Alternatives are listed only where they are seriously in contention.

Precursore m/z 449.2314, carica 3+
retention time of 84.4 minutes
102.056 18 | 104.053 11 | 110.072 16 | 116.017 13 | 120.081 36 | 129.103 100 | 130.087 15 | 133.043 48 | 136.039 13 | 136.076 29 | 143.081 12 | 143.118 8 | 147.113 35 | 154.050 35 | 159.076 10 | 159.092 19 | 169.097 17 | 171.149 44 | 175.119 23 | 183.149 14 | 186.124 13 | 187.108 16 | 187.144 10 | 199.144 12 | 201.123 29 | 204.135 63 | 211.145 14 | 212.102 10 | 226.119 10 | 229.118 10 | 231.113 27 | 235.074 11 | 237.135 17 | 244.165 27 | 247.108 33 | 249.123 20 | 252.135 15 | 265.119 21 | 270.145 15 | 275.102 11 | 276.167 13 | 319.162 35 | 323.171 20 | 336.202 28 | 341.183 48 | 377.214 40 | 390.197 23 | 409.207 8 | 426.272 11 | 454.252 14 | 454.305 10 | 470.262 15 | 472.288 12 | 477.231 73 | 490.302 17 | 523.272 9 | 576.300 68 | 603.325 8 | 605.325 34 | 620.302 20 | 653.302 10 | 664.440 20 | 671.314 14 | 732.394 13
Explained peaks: 147.113 = y1 +K, 204.135 = y2 +G, 319.162 = y3 +D, 390.197 = y4 +A, 477.231 = y5 +S, 576.300 = y6 +V, 732.394 = y8 +GV, 169.097 = b2 +PA, 270.145 = b3 +T, 341.183 = b4 +A, 671.314 = b7 +LC[Carbamidomethyl]G, 129.103 = y1-H2O, 130.087 = y1-NH3, 186.124 = y2-H2O, 187.108 = y2-NH3, 252.135 = b3-H2O, 323.171 = b4-H2O, 653.302 = b7-H2O, 133.043 = immonium C(cam)
Best match: PATALC[Carbamidomethyl]GVVSADGK (99%)
Chemical formula: C56H96N16O20S
Theoretical neutral mass: 1344.6708 Da
Backbone bonds with an ion: 11 of 13
Residues whose order the peaks leave open: P1-A2, L5-C6

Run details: The sample was obtained from Homo sapiens. Sample conditions: material: cell line; strain: CAOV3. Digestion was done with trypsin. Peptide fragmentation: HCD.